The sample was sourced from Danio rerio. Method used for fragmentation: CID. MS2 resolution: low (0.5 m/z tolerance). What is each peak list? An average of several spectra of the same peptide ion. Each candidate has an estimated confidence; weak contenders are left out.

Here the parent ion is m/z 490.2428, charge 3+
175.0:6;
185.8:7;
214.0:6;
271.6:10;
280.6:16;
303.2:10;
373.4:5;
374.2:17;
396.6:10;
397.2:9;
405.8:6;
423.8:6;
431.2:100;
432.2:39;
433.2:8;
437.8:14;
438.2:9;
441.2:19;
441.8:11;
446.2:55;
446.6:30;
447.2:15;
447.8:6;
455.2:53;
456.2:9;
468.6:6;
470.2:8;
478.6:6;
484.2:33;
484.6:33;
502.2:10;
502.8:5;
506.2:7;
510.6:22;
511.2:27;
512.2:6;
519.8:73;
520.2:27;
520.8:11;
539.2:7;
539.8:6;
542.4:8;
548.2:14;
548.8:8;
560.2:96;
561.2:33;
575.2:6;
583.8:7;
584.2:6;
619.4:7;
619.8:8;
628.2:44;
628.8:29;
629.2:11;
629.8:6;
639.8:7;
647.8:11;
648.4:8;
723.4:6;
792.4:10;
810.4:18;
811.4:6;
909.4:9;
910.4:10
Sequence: NVVHASDSVEGAQR - 99%
Modified residues: none
Formula: C59H97N21O23
Explained intensity: 61%
Cleavages seen: 8 of 13
Peak annotations: 175.0 -> y1, 303.2 -> y2, 374.2 -> y3, 431.2 -> y4, 560.2 -> y5, 280.6 -> y5^2, 628.2 -> y12^2, 214.0 -> b2, 723.4 -> b7, 810.4 -> b8, 405.8 -> b8^2, 909.4 -> b9, 455.2 -> b9^2, 519.8 -> b10^2, 548.2 -> b11^2, 583.8 -> b12^2, 647.8 -> b13^2, 539.2 -> b11-18^2, 446.2 -> b9-18^2 or y13-18^3, 510.6 -> y10^2 or b10-18^2, 484.2 -> prec-18^3, 432.2 -> y4 13C, 561.2 -> y5 13C, 811.4 -> b8 13C